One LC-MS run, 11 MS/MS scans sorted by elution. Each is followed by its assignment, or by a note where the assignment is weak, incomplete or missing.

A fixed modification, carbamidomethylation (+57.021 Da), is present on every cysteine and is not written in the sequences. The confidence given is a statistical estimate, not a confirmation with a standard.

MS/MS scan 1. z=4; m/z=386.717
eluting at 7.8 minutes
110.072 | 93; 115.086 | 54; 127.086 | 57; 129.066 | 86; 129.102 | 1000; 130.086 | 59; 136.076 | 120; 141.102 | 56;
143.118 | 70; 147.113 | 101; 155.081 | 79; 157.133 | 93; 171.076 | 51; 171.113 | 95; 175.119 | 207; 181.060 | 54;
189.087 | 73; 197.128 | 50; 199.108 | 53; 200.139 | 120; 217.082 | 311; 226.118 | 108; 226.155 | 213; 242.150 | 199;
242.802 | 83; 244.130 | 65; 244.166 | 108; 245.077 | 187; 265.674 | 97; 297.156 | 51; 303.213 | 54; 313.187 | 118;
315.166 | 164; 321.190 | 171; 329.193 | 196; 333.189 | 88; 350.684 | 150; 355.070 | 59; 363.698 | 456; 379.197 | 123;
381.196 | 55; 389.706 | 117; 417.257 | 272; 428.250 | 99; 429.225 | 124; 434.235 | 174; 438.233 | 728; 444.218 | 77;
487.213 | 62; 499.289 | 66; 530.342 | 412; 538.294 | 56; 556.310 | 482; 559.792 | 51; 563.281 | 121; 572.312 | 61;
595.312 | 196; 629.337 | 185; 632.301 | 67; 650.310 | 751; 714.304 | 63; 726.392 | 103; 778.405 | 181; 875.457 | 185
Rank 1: LGAIAKDPKSETGTR - 99%
Modified residues: none; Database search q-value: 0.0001; Protein's organism: Homo sapiens; Observed mass: 1542.839 Da
Fragment matches: 175.12 (y1+), 333.19 (y3+), 434.24 (y4+), 563.28 (y5+), 650.31 (y6+), 778.41 (y7+), 389.71 (y7++), 875.46 (y8+), 438.23 (y8++), 559.79 (y10++), 595.31 (y11++), 171.11 (b2+), 242.15 (b3+), 632.30 (y6-H2O+), 381.20 (y7-NH3++), 429.23 (y8-H2O++), 143.12 (a2+), 313.19 (PKS internal), 315.17 (AKD internal), 428.25 (IAKD internal)

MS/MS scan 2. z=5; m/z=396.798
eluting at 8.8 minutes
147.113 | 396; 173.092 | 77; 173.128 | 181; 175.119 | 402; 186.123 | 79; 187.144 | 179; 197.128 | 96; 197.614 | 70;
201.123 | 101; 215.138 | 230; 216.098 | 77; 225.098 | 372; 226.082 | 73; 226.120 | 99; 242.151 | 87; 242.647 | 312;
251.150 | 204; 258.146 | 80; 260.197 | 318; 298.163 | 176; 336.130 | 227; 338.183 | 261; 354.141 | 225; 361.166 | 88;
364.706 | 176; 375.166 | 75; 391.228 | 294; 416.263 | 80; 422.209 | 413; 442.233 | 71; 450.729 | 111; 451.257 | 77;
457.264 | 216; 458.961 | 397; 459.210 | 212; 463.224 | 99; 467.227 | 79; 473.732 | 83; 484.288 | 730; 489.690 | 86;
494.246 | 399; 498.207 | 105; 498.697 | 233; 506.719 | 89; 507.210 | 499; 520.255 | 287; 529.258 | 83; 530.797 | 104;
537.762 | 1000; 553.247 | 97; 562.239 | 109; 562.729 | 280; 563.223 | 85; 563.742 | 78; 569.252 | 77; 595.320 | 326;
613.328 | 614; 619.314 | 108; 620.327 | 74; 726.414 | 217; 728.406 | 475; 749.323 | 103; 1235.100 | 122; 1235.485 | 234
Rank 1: LQDKQEHCSQLESHLK - 90%
Modified residues: only the fixed ones; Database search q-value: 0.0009; Protein's organism: Homo sapiens; Observed mass: 1978.954 Da
Fragment matches: 147.11 (y1+), 260.20 (y2+), 484.29 (y4+), 242.65 (y4++), 726.41 (y6+), 242.15 (b2+), 613.33 (b5+), 595.32 (b5-H2O+), 298.16 (b5-H2O++), 336.13 (ESH-H2O internal), 338.18 (SHL internal), 354.14 (ESH internal), 467.23 (LESH internal)

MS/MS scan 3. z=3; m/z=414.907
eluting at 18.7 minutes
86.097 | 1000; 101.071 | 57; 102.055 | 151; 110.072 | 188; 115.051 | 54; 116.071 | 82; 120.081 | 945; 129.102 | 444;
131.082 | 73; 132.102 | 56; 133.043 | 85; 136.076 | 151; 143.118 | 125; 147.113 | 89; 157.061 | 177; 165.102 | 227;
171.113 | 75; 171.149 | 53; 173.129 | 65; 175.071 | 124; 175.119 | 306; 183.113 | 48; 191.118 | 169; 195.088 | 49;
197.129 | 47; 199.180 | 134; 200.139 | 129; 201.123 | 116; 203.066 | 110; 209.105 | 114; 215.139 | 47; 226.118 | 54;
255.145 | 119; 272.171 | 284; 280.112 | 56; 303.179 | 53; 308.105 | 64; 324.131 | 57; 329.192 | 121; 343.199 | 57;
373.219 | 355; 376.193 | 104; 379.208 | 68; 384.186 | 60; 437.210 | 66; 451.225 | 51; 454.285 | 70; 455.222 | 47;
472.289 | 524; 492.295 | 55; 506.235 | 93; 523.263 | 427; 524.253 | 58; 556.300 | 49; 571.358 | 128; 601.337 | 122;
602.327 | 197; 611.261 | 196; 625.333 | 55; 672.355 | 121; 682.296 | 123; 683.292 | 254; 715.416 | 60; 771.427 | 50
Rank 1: VKDISEVVTPR - 99%
Modified residues: none; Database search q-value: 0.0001; Protein's organism: Homo sapiens; Observed mass: 1241.699 Da
Fragment matches: 175.12 (y1+), 272.17 (y2+), 373.22 (y3+), 472.29 (y4+), 571.36 (y5+), 343.20 (b3+), 672.36 (b6+), 771.43 (b7+), 255.15 (y2-NH3+), 86.10 (imm L/I), 102.06 (imm E)

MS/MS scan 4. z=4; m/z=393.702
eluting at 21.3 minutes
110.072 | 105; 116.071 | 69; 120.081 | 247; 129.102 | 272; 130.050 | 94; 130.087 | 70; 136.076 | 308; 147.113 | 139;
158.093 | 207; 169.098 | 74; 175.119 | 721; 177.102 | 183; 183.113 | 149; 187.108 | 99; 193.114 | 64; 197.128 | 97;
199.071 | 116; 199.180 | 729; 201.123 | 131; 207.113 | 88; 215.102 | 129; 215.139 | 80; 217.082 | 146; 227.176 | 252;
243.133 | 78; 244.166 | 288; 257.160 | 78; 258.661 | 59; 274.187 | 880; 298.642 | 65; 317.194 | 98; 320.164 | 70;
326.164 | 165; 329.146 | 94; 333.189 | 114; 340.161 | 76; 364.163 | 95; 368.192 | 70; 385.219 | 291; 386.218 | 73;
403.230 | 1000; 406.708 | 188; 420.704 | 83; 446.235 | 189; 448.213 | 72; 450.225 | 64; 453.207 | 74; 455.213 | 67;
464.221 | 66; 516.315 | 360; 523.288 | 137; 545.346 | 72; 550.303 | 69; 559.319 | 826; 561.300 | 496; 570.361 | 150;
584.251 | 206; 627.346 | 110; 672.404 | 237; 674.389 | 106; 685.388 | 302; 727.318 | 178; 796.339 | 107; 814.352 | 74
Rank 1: NKHESMISELEVR - 99%
Modified residues: none; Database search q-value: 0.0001; Protein's organism: Homo sapiens; Observed mass: 1570.779 Da
Fragment matches: 175.12 (y1+), 274.19 (y2+), 403.23 (y3+), 516.32 (y4+), 258.66 (y4++), 298.64 (b5++), 727.32 (b6+), 364.16 (b6++), 420.70 (b7++), 464.22 (b8++), 158.09 (y1-NH3+), 257.16 (y2-NH3+), 385.22 (y3-H2O+), 193.11 (y3-H2O++), 627.35 (y5-H2O+), 455.21 (b8-H2O++), 110.07 (imm H)

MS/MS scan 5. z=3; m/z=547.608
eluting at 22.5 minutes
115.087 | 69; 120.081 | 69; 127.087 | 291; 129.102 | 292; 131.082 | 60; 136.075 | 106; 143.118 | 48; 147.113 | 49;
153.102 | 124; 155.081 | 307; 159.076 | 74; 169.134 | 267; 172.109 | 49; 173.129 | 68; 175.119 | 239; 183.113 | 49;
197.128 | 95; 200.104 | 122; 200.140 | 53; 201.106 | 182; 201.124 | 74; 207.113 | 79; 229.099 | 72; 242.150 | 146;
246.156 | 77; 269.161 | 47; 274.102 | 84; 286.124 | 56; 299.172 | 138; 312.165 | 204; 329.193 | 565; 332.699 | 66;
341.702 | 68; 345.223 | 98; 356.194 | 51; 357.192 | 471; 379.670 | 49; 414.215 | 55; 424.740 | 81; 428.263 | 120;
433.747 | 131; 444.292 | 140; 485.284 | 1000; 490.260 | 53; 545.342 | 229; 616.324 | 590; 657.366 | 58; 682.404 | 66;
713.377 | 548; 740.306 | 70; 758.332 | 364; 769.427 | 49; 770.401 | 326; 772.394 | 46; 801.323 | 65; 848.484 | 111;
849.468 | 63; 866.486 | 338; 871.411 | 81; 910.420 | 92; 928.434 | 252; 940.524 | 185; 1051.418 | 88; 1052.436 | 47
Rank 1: GP[Oxidation]KGETGDLGPMGVPGR - 98%
Modified residues: oxidation on P2; Protein's organism: Homo sapiens; Observed mass: 1639.802 Da
Fragment matches: 175.12 (y1+), 329.19 (y3+), 428.26 (y4+), 485.28 (y5+), 616.32 (y6+), 713.38 (y7+), 357.19 (y7++), 770.40 (y8+), 299.17 (b3+), 356.19 (b4+), 758.33 (b8+), 379.67 (b8++), 871.41 (b9+), 928.43 (b10+), 312.17 (y3-NH3+), 910.42 (b10-H2O+), 127.09 (GP-CO internal), 131.08 (TG-CO internal), 155.08 (GP internal), 159.08 (TG internal), 169.13 (VP-CO internal), 197.13 (VP internal), 201.11 (PM-CO internal), 229.10 (PM internal), 242.15 (P[Oxidation]K internal), 274.10 (TGD internal), 286.12 (GPM internal)

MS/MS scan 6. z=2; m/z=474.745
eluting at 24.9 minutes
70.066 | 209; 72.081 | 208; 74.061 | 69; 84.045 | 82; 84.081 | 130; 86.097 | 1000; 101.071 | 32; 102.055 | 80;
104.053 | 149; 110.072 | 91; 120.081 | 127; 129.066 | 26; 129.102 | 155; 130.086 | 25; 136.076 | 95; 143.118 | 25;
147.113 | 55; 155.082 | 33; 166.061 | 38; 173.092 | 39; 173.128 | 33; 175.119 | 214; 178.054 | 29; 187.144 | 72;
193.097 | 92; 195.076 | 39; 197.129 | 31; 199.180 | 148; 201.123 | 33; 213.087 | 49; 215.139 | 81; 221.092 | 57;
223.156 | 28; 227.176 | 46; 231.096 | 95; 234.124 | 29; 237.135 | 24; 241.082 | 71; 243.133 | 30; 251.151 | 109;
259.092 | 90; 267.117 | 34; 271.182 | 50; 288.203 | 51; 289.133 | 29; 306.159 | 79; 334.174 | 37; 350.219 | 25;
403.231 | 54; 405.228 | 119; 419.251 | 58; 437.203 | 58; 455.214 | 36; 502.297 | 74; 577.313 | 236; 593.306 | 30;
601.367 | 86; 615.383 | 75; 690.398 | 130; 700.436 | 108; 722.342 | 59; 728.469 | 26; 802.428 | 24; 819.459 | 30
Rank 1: EELTAVMR - 98%
Modified residues: none; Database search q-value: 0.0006; Observed mass: 947.475 Da
Fragment matches: 175.12 (y1+), 306.16 (y2+), 405.23 (y3+), 577.31 (y5+), 690.40 (y6+), 259.09 (b2+), 289.13 (y2-NH3+), 241.08 (b2-H2O+), 455.21 (b4-H2O+), 102.06 (a1+), 231.10 (a2+), 155.08 (TA-H2O internal), 173.09 (TA internal), 187.14 (LT-CO internal), 197.13 (LT-H2O internal), 215.14 (LT internal), 243.13 (EL internal), 72.08 (imm V), 74.06 (imm T), 84.05 (imm E-H2O), 86.10 (imm L/I), 104.05 (imm M)

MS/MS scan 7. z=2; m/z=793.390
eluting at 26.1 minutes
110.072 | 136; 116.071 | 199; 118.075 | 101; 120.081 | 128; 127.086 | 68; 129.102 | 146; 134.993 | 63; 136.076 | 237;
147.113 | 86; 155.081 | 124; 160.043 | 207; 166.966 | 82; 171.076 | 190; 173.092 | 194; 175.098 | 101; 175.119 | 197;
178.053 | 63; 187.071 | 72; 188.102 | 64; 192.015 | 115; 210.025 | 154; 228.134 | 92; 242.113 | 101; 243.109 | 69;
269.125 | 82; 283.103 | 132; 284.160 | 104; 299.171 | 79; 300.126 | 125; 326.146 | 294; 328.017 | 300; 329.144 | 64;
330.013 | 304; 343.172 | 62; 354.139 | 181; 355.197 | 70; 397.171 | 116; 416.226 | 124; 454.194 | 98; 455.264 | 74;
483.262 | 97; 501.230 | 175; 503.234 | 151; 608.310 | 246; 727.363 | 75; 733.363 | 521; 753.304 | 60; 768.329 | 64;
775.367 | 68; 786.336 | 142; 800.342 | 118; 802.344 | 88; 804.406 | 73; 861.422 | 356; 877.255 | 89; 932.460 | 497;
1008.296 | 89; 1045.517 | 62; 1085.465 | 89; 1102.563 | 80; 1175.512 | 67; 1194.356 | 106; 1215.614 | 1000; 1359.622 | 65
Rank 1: not identified
Observed mass: 1584.765 Da

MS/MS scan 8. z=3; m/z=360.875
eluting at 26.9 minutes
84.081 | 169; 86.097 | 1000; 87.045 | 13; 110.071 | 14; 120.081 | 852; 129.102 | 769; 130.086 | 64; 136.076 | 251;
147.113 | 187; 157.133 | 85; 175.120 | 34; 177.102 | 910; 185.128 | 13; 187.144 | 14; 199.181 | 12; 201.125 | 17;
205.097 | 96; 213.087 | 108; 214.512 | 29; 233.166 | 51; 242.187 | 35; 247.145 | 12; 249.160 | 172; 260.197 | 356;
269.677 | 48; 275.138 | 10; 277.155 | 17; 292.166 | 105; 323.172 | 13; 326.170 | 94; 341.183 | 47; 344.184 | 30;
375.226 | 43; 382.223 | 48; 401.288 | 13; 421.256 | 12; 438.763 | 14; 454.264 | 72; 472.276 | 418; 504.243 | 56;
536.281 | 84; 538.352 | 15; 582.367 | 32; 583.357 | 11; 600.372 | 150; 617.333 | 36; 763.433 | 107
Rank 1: GFIYKPDLK - 99%
Modified residues: none; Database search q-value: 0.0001; Protein's organism: Homo sapiens; Observed mass: 1079.603 Da
Fragment matches: 147.11 (y1+), 260.20 (y2+), 375.23 (y3+), 472.28 (y4+), 600.37 (y5+), 763.43 (y6+), 382.22 (y6++), 438.76 (y7++), 205.10 (b2+), 129.10 (y1-H2O+), 130.09 (y1-NH3+), 242.19 (y2-H2O+), 454.26 (y4-H2O+), 582.37 (y5-H2O+), 177.10 (a2+), 213.09 (PD internal), 249.16 (IY-CO internal), 277.16 (IY internal), 292.17 (YK internal), 326.17 (PDL internal), 341.18 (KPD internal), 504.24 (YKPD internal), 84.08 (imm K-NH3), 86.10 (imm L/I), 120.08 (imm F), 136.08 (imm Y)

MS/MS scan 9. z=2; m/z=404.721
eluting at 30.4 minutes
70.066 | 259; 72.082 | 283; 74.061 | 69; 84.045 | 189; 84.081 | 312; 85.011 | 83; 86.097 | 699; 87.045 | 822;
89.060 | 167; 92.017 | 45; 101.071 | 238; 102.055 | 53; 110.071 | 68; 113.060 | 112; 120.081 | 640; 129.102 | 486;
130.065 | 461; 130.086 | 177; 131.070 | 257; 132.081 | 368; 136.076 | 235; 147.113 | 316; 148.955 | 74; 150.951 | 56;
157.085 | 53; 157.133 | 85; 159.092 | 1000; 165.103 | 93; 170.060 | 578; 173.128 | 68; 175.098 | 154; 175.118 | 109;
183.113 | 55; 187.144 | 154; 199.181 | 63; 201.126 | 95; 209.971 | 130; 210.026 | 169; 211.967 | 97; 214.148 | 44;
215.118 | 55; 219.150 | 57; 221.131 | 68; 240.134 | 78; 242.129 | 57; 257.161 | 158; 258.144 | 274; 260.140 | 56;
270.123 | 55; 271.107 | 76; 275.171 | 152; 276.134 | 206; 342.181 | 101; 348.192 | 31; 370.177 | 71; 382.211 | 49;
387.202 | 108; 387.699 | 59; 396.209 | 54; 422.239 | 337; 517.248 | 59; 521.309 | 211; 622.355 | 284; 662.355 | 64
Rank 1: LLCGFAK - 65%
Observed mass: 807.427 Da
Fragment matches: 147.11 (y1+), 422.24 (y4+), 387.20 (b3+), 129.10 (y1-H2O+), 130.09 (y1-NH3+), 201.13 (y2-NH3+), 348.19 (y3-NH3+), 199.18 (a2+), 396.21 (precursor-NH3++), 276.13 (GFA internal), 84.08 (imm K-NH3), 86.10 (imm L/I), 120.08 (imm F)

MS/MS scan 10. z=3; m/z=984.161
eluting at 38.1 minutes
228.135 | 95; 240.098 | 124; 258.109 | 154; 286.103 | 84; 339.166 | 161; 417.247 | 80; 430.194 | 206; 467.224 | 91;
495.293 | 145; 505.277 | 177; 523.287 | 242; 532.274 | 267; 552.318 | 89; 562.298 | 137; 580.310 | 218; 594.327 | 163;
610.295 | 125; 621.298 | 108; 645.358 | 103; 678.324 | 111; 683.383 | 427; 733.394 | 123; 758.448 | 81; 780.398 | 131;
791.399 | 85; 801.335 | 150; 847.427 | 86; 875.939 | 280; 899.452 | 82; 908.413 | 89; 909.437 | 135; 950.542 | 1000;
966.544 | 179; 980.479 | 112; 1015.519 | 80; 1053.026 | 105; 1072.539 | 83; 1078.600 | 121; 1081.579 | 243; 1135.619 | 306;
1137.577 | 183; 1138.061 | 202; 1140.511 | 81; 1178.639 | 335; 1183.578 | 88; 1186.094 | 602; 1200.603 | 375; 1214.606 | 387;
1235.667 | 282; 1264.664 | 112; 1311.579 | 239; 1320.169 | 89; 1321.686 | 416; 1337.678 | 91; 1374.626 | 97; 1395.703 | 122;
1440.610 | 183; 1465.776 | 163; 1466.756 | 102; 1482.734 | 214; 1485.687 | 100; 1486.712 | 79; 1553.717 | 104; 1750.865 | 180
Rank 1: not identified
Observed mass: 2949.461 Da

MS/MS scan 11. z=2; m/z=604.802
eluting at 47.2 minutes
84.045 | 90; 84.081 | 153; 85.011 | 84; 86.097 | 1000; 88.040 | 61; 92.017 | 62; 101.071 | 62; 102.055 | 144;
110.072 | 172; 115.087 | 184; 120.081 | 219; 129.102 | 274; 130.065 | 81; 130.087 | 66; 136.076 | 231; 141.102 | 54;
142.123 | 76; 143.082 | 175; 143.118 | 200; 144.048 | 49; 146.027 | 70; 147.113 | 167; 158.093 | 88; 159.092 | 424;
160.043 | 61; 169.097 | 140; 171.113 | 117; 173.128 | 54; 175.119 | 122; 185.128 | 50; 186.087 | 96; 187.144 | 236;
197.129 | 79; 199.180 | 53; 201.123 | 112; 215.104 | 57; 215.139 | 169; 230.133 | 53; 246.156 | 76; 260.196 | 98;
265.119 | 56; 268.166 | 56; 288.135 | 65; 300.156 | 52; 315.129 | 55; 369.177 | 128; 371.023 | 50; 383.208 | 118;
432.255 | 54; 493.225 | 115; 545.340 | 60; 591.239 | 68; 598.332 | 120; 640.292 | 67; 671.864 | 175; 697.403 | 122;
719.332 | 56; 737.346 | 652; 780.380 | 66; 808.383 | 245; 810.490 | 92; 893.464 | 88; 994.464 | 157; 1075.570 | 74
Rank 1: ITWAPFGSSDK - 99%
Modified residues: none; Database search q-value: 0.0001; Protein's organism: Homo sapiens; Observed mass: 1207.589 Da
Fragment matches: 147.11 (y1+), 493.23 (y5+), 640.29 (y6+), 737.35 (y7+), 369.18 (y7++), 808.38 (y8+), 994.46 (y9+), 215.14 (b2+), 129.10 (y1-H2O+), 130.09 (y1-NH3+), 719.33 (y7-H2O+), 197.13 (b2-H2O+), 383.21 (b3-H2O+), 187.14 (a2+), 141.10 (AP-CO internal), 169.10 (AP internal), 288.14 (TW internal), 591.24 (PFGSSD internal), 84.08 (imm K-NH3), 86.10 (imm L/I), 88.04 (imm D), 120.08 (imm F), 159.09 (imm W)

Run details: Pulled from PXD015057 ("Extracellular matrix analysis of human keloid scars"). The biological source of the sample is Homo sapiens. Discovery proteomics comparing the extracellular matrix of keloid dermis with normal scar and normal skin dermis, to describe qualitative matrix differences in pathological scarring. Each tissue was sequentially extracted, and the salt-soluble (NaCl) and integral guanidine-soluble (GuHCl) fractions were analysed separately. Sample conditions: material: dermis (de-epithelialized skin); extract: 0.5 M sodium chloride (loosely bound ECM fraction). Proteins were subjected to digestion with trypsin. Which instrument? Q Exactive.